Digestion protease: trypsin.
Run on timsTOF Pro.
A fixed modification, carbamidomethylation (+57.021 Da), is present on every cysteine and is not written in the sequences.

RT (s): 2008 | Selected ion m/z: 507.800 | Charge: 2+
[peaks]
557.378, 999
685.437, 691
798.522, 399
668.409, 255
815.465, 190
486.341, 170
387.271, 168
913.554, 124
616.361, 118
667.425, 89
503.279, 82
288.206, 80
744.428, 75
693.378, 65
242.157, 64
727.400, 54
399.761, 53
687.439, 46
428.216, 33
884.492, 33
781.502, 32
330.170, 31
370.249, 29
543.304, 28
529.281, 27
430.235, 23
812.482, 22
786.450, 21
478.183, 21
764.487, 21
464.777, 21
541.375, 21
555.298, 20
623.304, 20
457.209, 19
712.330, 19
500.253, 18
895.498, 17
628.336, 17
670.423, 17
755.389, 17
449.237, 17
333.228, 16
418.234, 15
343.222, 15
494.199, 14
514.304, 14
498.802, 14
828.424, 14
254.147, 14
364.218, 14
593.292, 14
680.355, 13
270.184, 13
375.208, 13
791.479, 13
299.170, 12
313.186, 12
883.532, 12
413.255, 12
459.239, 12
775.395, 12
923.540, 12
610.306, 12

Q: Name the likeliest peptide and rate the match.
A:
* TDLQAVVLR: almost certain

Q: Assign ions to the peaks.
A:
* 270.184 = int(AVV)
* 288.206 = y2+
* 299.170 = int(QAV)
* 313.186 = int(LQA)
* 330.170 = b3+
* 343.222 = y6++
* 370.249 = y3-NH3+
* 387.271 = y3+
* 399.761 = y7++
* 428.216 = int(DLQA)
* 486.341 = y4+
* 498.802 = parent-H2O++
* 557.378 = y5+
* 628.336 = b6+
* 668.409 = y6-NH3+
* 685.437 = y6+
* 727.400 = b7+
* 781.502 = y7-NH3+
* 798.522 = y7+
* 913.554 = y8+

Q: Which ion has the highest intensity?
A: The ion observed at m/z 557.378 is y5+. It represents the last 5 residues (AVVLR), charge 1+.